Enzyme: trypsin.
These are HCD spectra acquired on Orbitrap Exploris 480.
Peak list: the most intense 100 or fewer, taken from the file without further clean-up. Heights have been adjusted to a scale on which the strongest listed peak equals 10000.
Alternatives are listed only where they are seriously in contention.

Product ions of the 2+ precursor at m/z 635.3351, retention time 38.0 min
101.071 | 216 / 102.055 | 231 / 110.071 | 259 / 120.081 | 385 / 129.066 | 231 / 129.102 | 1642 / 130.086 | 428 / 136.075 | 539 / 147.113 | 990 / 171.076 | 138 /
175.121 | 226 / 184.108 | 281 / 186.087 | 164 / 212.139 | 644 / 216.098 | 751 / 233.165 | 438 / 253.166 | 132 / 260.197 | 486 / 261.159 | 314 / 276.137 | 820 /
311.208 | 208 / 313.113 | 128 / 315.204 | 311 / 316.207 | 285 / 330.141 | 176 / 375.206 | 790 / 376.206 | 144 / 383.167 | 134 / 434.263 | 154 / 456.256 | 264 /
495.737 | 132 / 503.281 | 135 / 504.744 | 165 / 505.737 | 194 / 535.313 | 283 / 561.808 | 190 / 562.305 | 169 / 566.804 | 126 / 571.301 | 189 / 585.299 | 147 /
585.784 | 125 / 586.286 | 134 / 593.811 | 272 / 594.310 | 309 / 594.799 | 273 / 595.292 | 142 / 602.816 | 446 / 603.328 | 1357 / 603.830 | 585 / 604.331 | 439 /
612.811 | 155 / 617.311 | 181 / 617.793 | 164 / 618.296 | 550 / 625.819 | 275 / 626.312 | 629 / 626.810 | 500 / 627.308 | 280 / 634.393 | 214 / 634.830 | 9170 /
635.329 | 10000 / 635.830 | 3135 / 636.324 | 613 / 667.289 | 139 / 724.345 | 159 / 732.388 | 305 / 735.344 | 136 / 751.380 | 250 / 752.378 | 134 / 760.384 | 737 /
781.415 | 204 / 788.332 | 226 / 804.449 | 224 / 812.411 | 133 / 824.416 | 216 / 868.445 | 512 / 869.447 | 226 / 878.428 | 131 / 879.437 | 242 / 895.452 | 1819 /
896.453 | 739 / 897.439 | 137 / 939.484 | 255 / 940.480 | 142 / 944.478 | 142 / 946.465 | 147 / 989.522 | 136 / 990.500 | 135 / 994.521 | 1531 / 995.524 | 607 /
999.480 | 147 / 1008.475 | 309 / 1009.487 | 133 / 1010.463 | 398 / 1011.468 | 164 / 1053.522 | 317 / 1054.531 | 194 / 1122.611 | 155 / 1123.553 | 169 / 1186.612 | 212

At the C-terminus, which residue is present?
Lysine [K].

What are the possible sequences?
M[Oxidation]KVYQTNEIK
Confidence in the match: high, 90%

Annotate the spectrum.
imm(Q) at 101.07; imm(E) at 102.06; y1-18 at 129.10; y1-17 at 130.09; imm(Y) at 136.08; y1 at 147.11; b2-64 at 212.14; y2 at 260.20; b2 at 276.14; b3-64 at 311.21; b3 at 375.21; b3 13C at 376.21; y4 at 503.28; b8^2 at 505.74; y9^2 at 561.81; y9^2 13C at 562.31; prec-64^2 at 603.33; prec-64^2 13C at 603.83; prec-64^2 13C2 at 604.33; prec^2 at 635.33; prec^2 13C at 635.83; y6 at 732.39; y7-17 at 878.43; y7 at 895.45; y7 13C at 896.45; b8-64 at 946.47; y8 at 994.52; y8 13C at 995.52; b8 at 1010.46; b8 13C at 1011.47; y9 at 1122.61; b9 at 1123.55
Probably mixed in: TNNASM[Oxidation]VTSSLK/2 at m/z 634.81, with b2 at 216.10; b3 at 330.14; y4 at 434.26; y7 at 781.42; y8 at 868.45; y9 at 939.48; y10 at 1053.52